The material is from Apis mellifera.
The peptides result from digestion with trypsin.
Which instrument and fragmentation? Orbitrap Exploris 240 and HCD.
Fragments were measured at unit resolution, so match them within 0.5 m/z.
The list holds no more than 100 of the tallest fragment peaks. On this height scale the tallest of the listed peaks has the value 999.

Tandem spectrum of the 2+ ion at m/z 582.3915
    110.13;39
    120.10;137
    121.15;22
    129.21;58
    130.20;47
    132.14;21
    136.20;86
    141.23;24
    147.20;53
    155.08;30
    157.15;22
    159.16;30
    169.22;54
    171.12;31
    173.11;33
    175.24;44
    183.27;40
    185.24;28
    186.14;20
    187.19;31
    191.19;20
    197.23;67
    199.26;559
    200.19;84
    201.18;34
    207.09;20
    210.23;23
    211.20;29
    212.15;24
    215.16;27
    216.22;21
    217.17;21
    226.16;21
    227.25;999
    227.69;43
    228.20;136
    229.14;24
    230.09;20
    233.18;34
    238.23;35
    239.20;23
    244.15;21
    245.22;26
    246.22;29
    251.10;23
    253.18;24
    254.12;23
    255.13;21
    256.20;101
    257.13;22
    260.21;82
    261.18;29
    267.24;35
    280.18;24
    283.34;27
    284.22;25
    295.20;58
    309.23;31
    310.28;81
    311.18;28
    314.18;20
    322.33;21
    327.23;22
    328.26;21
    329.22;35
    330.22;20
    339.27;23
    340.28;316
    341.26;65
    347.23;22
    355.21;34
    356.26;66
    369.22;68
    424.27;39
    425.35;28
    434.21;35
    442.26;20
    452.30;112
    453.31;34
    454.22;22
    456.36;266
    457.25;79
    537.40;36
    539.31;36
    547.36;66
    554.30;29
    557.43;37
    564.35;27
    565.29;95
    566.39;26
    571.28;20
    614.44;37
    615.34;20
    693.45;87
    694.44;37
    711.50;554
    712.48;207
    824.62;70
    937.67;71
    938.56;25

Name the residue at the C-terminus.
Lysine [K].

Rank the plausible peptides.
ILLLPGTPVLK, 99%

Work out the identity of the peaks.
227.25 -> b2, 199.26 -> a2, 711.50 -> y7, 340.28 -> b3, 456.36 -> y4, 712.48 -> y7 iso1, 693.45 -> y7-H2O, 260.21 -> y2, 457.25 -> y4 iso1, 937.67 -> y9, 824.62 -> y8, 147.20 -> y1, 614.44 -> y6, 557.43 -> y5, 938.56 -> y9 iso1, 322.33 -> b3-H2O

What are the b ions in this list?
b2 and b3.